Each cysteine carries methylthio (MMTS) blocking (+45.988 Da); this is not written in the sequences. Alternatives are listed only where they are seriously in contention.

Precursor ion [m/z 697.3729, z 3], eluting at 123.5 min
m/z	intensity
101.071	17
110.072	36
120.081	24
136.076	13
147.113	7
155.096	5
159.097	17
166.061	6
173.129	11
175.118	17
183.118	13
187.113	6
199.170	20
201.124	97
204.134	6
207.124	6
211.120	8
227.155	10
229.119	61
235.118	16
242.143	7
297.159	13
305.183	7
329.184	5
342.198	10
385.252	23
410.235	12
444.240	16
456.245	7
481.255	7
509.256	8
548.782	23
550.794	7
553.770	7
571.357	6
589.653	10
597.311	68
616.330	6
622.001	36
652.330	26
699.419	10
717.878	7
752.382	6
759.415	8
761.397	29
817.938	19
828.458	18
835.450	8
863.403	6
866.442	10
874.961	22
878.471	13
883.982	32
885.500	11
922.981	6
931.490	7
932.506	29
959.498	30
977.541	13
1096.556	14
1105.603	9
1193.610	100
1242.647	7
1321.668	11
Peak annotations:
175.12: y1+
385.25: y3+
571.36: y5+
699.42: y6+
828.46: y7+
959.50: y8+
1096.56: y9+
548.78: y9++
1193.61: y10+
597.31: y10++
1321.67: y11+
717.88: y12++
761.40: y13++
817.94: y14++
874.96: y15++
229.12: b2+
342.20: b3+
456.25: b4+
652.33: y11-H2O++
752.38: y13-H2O++
866.44: y15-NH3++
922.98: y16-NH3++
201.12: a2+
207.12: internal-PH-CO
235.12: internal-PH
329.18: internal-SLQ
101.07: imm. Q
110.07: imm. H
Call: DLLNLSLQPHMEQSVPLR
Est. probability: 0.99
Elemental formula: C91H152N26O28S | Error: -1.0 ppm | Explained intensity: 62% | Cleavages seen: 14 of 17 | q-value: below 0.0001 | Measured neutral mass: 2089.097 Da

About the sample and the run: Sample source (organism): Gallus gallus. Enzyme used for proteolysis: trypsin. These spectra were measured on Q Exactive.